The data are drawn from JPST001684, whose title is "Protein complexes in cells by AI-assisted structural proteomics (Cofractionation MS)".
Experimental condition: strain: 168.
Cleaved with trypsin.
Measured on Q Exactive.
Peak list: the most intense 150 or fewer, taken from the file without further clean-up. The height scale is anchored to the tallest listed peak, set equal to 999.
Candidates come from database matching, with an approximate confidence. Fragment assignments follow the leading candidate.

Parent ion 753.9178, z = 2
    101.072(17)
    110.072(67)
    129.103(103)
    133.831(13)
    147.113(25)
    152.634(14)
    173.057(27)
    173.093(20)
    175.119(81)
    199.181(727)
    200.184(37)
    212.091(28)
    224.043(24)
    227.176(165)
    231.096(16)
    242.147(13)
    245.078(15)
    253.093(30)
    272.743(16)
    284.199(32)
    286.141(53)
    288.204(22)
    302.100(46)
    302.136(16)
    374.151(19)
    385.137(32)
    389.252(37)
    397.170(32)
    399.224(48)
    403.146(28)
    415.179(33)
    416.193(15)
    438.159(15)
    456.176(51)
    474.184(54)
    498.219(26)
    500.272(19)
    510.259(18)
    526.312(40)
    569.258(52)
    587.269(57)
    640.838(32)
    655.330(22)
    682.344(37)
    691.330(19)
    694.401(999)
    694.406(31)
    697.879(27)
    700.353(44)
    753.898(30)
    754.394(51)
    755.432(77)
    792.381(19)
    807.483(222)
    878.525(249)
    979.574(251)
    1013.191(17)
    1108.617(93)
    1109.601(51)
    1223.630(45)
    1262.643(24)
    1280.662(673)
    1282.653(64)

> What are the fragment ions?
y1+ 175.119 | y2+ 288.204 | y3+ 389.252 | y4+ 526.312 | y6+ 694.401 | y7+ 807.483 | y8+ 878.525 | y9+ 979.574 | y10+ 1108.617 | y11+ 1223.630 | y12+ 1280.662 | y12++ 640.838 | b2+ 227.176 | b3+ 284.199 | b4+ 399.224 | b7+ 700.353 | y12-H2O+ 1262.643 | b5-H2O+ 510.259 | b7-H2O+ 682.344 | a2+ 199.181 | internal-GD 173.057 | internal-TA 173.093 | internal-ET 231.096 | internal-DE 245.078 | internal-IGD 286.141 | internal-GDE 302.100 | internal-ETA 302.136 | internal-GDET 403.146 | H immonium 110.072 | a2+ isotope 200.184

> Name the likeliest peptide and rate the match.
IIGDETALPAHTLR
Match confidence: 99%